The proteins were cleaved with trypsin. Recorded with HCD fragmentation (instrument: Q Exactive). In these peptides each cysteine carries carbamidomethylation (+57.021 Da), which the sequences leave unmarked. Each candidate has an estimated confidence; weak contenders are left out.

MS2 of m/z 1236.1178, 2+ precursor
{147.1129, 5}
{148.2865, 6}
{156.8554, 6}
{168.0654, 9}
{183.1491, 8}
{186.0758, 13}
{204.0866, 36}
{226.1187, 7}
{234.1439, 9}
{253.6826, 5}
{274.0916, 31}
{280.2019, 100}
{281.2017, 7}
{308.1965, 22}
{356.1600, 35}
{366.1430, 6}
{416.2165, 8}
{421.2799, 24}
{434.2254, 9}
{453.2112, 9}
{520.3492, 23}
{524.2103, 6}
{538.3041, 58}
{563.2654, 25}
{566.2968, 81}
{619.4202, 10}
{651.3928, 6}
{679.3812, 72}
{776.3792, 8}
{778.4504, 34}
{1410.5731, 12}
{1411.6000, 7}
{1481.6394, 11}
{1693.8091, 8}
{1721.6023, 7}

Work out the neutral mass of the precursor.
2470.221 Da = 2 × (m/z − 1.00728).

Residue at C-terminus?
Lysine, K.

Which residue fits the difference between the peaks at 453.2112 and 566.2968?
The separation is 113.0856, consistent with leucine or isoleucine (L/I) at residue mass 113.0841.

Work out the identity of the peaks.
147.1129 = y1, 234.1439 = y2, 434.2254 = y4, 563.2654 = y5, 776.3792 = y7, 1410.5731 = y13, 1481.6394 = y14, 356.1600 = b3, 453.2112 = b4, 566.2968 = b5, 679.3812 = b6, 778.4504 = b7, 416.2165 = y4-H2O, 538.3041 = a5, 308.1965 = int PPI, 421.2799 = int PPIL, 520.3492 = int PPILV, 619.4202 = int PPILVV

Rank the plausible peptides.
(pyro)-QFPPILVVLASSESEDNVEEASK (0.99)

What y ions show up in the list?
y1, y2, y4, y5, y7, y13 and y14.